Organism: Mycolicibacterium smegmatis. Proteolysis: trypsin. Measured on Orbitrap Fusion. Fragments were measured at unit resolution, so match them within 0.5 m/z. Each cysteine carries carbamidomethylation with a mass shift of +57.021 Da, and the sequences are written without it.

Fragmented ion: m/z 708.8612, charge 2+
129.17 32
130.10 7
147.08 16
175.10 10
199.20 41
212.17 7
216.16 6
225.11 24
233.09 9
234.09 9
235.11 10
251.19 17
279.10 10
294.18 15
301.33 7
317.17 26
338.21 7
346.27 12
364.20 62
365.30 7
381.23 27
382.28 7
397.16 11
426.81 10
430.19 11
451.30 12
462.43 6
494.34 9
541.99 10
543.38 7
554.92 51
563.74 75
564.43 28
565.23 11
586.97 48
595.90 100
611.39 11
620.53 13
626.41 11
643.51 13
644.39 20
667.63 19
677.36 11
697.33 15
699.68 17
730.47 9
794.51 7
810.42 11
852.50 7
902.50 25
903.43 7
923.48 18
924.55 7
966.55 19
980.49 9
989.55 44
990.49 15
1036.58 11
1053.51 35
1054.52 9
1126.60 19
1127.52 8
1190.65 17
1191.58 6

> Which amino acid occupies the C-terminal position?
The residue is lysine (K).

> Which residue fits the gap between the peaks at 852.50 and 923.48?
Measured gap 70.98 versus residue mass 71.04: a match to alanine (A).

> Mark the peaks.
595.90,y11++
364.20,b3
586.97,y11-H2O++
199.20,a2
1053.51,y10
129.17,y1-H2O
381.23,y3
966.55,y9
923.48,b9
1190.65,y11
147.08,y1
294.18,y2
643.51,y12-H2O++
346.27,b3-H2O
451.30,b4
1036.58,b10
426.81,b8++
494.34,y4
1054.52,y10 isotope
382.28,y3 isotope
338.21,y6-H2O++
365.30,b3 isotope
924.55,b9 isotope
852.50,b8
794.51,y7
1191.58,y11 isotope
462.43,b9++

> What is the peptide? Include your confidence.
1. IIHSGDTQALSM[+15.9949]K: very strong, 99%

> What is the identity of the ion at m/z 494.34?
For m/z 494.34, the assignment is y4: the last 4 residues (LSMK), charge 1+.

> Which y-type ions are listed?
y1, y2, y3, y4, y7, y9, y10 and y11.

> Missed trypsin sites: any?
Zero.